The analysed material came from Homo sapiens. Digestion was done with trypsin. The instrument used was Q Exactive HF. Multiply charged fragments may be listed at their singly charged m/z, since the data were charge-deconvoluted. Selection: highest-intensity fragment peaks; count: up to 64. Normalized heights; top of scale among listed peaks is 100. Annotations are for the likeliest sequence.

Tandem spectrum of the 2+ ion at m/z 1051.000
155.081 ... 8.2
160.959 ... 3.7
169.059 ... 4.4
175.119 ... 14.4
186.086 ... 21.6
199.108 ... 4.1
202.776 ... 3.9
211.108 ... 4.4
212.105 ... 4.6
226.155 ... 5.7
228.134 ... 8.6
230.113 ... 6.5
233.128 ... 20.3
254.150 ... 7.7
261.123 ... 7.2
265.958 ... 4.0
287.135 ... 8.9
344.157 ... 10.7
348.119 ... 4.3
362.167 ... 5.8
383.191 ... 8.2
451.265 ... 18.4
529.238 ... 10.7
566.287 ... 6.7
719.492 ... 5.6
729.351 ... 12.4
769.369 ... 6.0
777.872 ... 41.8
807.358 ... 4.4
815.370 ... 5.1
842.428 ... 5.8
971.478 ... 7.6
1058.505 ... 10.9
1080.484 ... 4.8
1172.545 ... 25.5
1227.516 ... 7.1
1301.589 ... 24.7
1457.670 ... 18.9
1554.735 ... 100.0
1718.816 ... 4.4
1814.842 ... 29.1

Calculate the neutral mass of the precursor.
The neutral mass is 2099.985 Da, from (m/z − 1.00728) × 2.

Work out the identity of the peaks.
y1 +R = 175.12, y3 +YL = 451.27, y4 +D = 566.29, y5 +Y = 729.35, y6 +I = 842.43, y7 +E = 971.48, y8 +S = 1058.51, y9 +N = 1172.55, y10 +E = 1301.59, y12 +GV = 1457.67, y13 +P = 1554.74, y13++ = 777.87, y15 +PY = 1814.84, b2 +GQ = 186.09, b3 +T = 287.14, y13-NH3++ = 769.37, b2-NH3 = 169.06, b5-H2O = 529.24, internal PG = 155.08, internal TP = 199.11, internal QT = 230.11, internal PY-CO = 233.13, internal PGV = 254.15, internal PY = 261.12, internal TPY-H2O = 344.16, internal TPY = 362.17, internal PGVE = 383.19

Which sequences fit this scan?
* GQTPYPGVENSEIYDYLR (prob. 99%)

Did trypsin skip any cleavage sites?
Zero missed sites.